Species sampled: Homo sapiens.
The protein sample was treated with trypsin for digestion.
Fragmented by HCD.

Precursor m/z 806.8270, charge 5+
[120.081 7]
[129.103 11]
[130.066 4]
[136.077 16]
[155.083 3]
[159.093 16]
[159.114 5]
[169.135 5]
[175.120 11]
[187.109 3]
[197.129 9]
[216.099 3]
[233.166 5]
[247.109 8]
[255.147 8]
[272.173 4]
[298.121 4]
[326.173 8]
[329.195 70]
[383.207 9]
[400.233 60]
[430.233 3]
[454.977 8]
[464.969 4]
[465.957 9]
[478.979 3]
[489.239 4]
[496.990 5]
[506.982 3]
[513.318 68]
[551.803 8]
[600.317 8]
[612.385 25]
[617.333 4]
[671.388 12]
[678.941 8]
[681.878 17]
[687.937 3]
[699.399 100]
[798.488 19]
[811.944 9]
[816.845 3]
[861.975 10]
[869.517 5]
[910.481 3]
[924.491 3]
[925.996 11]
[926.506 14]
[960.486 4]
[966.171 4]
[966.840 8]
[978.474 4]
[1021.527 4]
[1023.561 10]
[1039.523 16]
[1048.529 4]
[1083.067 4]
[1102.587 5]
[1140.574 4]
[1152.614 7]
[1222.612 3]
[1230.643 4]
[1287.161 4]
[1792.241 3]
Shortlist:
1. VERSQVPNEKVGWLVEWQDYKPVEYTAVSVLAGPR isolated at M+1 (0.90)
Modified residues: none
Calculated monoisotopic mass: 4028.0796 Da
Bonds covered: 16 of 34
Organism: Homo sapiens
Stretches of unproven order: V1-Q5, V6-N8, K10-L14, V15-E16, W17-Q18, Y20-E24, Y25-T26, V28-S29
Peak assignments:
175.120 → y1
272.173 → y2
329.195 → y3
400.233 → y4
513.318 → y5
612.385 → y6
798.488 → y8
869.517 → y9
600.317 → b5
910.481 → b8
1039.523 → b9
811.944 → b14++
925.996 → b16++
1083.067 → b18++
1140.574 → b19++
966.171 → b24+++
255.147 → y2-NH3
383.207 → y4-NH3
924.491 → y17-NH3++
155.083 → internal GP
159.114 → internal VS-CO
169.135 → internal VP-CO
187.109 → internal VS
197.129 → internal VP
216.099 → internal SQ
326.173 → internal PVE
489.239 → internal PVEY
136.077 → Y immonium
159.093 → W immonium